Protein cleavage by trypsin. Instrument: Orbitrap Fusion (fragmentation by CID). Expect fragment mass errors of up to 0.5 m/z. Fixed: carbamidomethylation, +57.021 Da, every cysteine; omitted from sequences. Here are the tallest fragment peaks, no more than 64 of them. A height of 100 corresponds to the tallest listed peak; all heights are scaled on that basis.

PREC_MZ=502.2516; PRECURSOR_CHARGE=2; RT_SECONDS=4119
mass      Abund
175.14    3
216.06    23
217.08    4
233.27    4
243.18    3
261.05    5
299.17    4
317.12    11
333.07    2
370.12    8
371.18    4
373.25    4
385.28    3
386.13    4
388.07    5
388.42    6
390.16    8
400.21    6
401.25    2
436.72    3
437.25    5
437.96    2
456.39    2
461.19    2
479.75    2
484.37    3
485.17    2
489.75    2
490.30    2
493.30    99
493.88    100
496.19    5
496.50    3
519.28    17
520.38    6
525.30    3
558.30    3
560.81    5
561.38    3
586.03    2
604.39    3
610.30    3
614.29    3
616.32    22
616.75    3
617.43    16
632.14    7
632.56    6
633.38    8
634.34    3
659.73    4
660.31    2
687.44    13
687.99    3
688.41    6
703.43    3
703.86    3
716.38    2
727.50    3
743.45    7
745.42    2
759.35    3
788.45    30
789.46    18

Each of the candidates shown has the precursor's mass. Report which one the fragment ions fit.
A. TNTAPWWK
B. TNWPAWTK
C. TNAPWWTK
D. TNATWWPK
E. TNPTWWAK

A, i.e. TNTAPWWK. b and y ions matched: 9 for A, 2 for B, 2 for C, 4 for D and 2 for E.

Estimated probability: 98%
Assigned peaks:
- prec-H2O^2+, 493.30
- y6, 788.45
- b2, 216.06
- y4, 616.32
- y6 isotope, 789.46
- y3, 519.28
- y5, 687.44
- b3, 317.12
- y3 isotope, 520.38
- b3-H2O, 299.17